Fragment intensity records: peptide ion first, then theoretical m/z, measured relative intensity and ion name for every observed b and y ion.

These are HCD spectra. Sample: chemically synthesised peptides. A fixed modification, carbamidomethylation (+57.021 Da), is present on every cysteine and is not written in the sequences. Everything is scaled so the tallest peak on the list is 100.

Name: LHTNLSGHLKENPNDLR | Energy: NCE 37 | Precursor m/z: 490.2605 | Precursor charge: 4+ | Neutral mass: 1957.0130
               Peak m/z    Relative intensity %                     ion
                175.119                    19.3                      y1
                251.150                    64.2                      b2
                288.203                   100.0                      y2
                307.666                    22.0                    y5++
                352.198                     5.8                      b3
                403.230                    24.4                      y3
                430.722                     6.0                    b8++
                466.241                    10.3                      b4
                517.273                    29.7                      y4
                579.325                     4.4                      b5
                614.326                    31.9                      y5
                615.833                     3.1                   b11++
                618.328                     5.9                   y10++
                690.355                     4.7                   y12++
                723.378                     7.6                      b7
                728.369                     8.9                      y6
                857.411                     9.4                      y7
                985.506                     9.6                      y8
               1098.590                     4.1                      y9

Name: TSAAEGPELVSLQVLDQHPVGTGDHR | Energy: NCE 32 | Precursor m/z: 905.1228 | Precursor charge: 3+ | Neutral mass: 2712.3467
               Peak m/z    Relative intensity %                     ion
                175.119                    23.4                      y1
                189.087                    10.0                      b2
                260.124                    35.9                      b3
                312.178                   100.0                      y2
                331.161                    19.5                      b4
                460.204                     7.3                      b5
                484.226                     5.1                      y4
                488.241                     3.5                    y9++
                585.274                     5.9                      y5
                642.295                    17.8                      y6
                666.326                     5.6                   y12++
                741.364                     4.4                      y7
                743.321                     3.6                      b8
                779.890                     6.2                   y14++
                836.432                     5.1                   y15++
                838.417                    81.8                      y8
                879.948                    30.5                   y16++
                929.482                    24.6                   y17++
                975.476                    21.7                      y9
                986.024                    11.7                   y18++
               1042.505                     3.5                     b11
               1050.545                     4.6                   y19++
               1099.072                    18.5                   y20++
               1103.534                    22.3                     y10
               1127.582                    30.6                   y21++
               1192.104                    10.3                   y22++
               1218.561                    16.7                     y11
               1227.622                     5.5                   y23++
               1331.645                    17.4                     y12
               1430.714                    10.1                     y13
               1558.772                     7.2                     y14
               1758.888                     6.1                     y16

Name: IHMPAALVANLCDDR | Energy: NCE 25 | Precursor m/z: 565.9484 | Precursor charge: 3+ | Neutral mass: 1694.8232
               Peak m/z    Relative intensity %                     ion
                175.119                    10.2                      y1
                251.150                     9.3                      b2
                290.146                    13.5                      y2
                339.647                     5.6                    y5++
                367.705                    31.1                    b7++
                382.191                    12.1                      b3
                396.669                     7.8                    y6++
                405.173                     8.3                      y3
                417.239                    38.7                    b8++
                452.757                    16.4                    b9++
                481.722                     7.5                    y8++
                550.281                     4.5                      b5
                565.203                    58.9                      y4
                566.321                    17.8                   b11++
                621.318                    41.6                      b6
                678.288                    38.7                      y5
                734.402                   100.0                      b7
                792.331                    55.5                      y6
                833.470                    23.3                      b8
                863.368                    57.9                      y7
                904.507                     6.3                      b9
                962.436                    11.6                      y8
               1018.550                    12.1                     b10

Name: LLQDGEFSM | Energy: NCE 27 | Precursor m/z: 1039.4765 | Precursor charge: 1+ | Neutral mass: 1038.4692
               Peak m/z    Relative intensity %                     ion
                150.058                     4.5                      y1
                227.175                    42.9                      b2
                237.090                    18.1                      y2
                355.234                    49.2                      b3
                384.159                    35.5                      y3
                470.261                    59.0                      b4
                513.201                     4.9                      y4
                527.282                    22.4                      b5
                570.223                    11.5                      y5
                656.325                   100.0                      b6
                685.250                    27.5                      y6
                803.393                    66.3                      b7
                813.308                    66.3                      y7
                890.425                    37.4                      b8
                926.392                    12.1                      y8

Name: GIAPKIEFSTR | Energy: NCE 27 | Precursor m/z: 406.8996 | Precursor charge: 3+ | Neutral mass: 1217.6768
               Peak m/z    Relative intensity %                     ion
                171.113                    38.9                      b2
                175.119                     4.4                      y1
                182.103                     0.3                    y3++
                242.150                     5.1                      b3
                255.637                     0.8                    y4++
                276.167                     3.1                      y2
                363.199                    11.8                      y3
                440.748                    36.5                    y7++
                489.274                    94.3                    y8++
                510.267                    23.0                      y4
                524.793                   100.0                    y9++
                580.382                     0.5                      b6
                639.310                    39.9                      y5
                709.424                     1.7                      b7
                752.394                    53.5                      y6
                880.489                    18.2                      y7
                977.541                     1.7                      y8

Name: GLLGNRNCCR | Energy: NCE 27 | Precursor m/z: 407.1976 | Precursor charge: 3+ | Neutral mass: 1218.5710
               Peak m/z    Relative intensity %                     ion
                171.113                     7.5                      b2
                175.119                     2.6                      y1
                284.197                     0.5                      b3
                335.150                     0.7                      y2
                383.166                     0.3                    y5++
                440.187                     3.3                    y6++
                468.698                    52.6                    y7++
                495.180                     0.6                      y3
                525.240                   100.0                    y8++
                609.223                     1.5                      y4

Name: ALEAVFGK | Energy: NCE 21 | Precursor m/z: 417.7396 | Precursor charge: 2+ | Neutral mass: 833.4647
               Peak m/z    Relative intensity %                     ion
                147.113                     1.6                      y1
                185.128                    39.8                      b2
                204.134                    14.0                      y2
                314.171                     4.5                      b3
                325.679                     1.2                    y6++
                351.203                     9.7                      y3
                382.221                     8.6                    y7++
                385.208                     2.2                      b4
                450.271                     6.1                      y4
                484.277                     1.0                      b5
                521.308                    23.8                      y5
                631.345                     0.6                      b6
                650.351                   100.0                      y6
                763.435                     4.6                      y7

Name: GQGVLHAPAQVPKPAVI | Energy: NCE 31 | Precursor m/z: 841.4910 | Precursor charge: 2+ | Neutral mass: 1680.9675
               Peak m/z    Relative intensity %                     ion
                186.087                     8.6                      b2
                231.170                    16.9                      y2
                243.109                    13.5                      b3
                342.177                     9.8                      b4
                399.260                    67.7                      y4
                455.261                     5.2                      b5
                480.257                     4.7                   b10++
                527.355                     6.3                      y5
                592.320                    29.3                      b6
                614.364                     5.8                   y12++
                624.408                    57.5                      y6
                663.357                   100.0                      b7
                670.906                     4.3                   y13++
                690.891                     4.0                   b14++
                723.476                     7.2                      y7
                726.410                     4.9                   b15++
                748.951                     3.7                   y15++
                775.944                     7.3                   b16++
                831.447                     7.9                      b9
                851.535                     2.2                      y8
                959.506                    36.6                     b10
               1019.625                    54.5                     y10
               1058.574                    97.5                     b11
               1090.662                    25.2                     y11
               1155.627                     4.2                     b12
               1227.721                    19.0                     y12
               1283.722                    22.0                     b13
               1340.805                     8.1                     y13

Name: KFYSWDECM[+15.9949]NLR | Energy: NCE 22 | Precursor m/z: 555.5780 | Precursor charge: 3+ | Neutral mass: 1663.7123
               Peak m/z    Relative intensity %                     ion
                175.119                    37.3                      y1
                201.627                     0.4                    y3++
                263.637                     0.5                    b4++
                275.144                    11.3                    y4++
                276.171                    15.6                      b2
                288.203                    20.3                      y2
                355.160                    82.7                    y5++
                356.676                    20.2                    b5++
                402.246                    59.9                      y3
                414.190                    14.4                    b6++
                419.681                    27.9                    y6++
                439.234                    44.2                      b3
                477.194                    33.6                    y7++
                478.711                    18.9                    b7++
                526.266                    36.4                      b4
                549.281                   100.0                      y4
                558.726                     7.8                    b8++
                570.234                    14.8                    y8++
                613.750                    19.6                    y9++
                632.244                     3.9                    b9++
                689.266                     5.7                   b10++
                695.282                     8.2                   y10++
                709.312                    93.2                      y5
                712.345                    46.5                      b5
                745.808                     6.2                   b11++
                768.816                     3.4                   y11++
                827.372                    64.1                      b6
                838.355                    33.3                      y6
                953.382                    21.2                      y7
                956.415                    34.2                      b7
               1116.446                     5.2                      b8
               1139.461                     0.7                      y8
               1226.493                     0.4                      y9
               1263.481                     0.8                      b9
               1377.524                     0.8                     b10

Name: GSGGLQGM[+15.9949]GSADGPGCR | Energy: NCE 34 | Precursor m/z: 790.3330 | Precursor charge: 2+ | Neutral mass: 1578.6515
               Peak m/z    Relative intensity %                     ion
                175.119                    12.1                      y1
                259.104                    16.3                      b4
                372.188                    14.7                      b5
                489.224                    17.0                      y4
                500.246                     5.8                      b6
                546.245                   100.0                      y5
                604.743                     5.6                   y12++
                661.272                    29.0                      y6
                704.303                     6.5                      b8
                732.309                    24.9                      y7
                819.341                    12.1                      y8
                876.363                    51.0                      y9
               1023.398                    11.2                     y10
               1080.420                    60.2                     y11
               1208.478                    14.5                     y12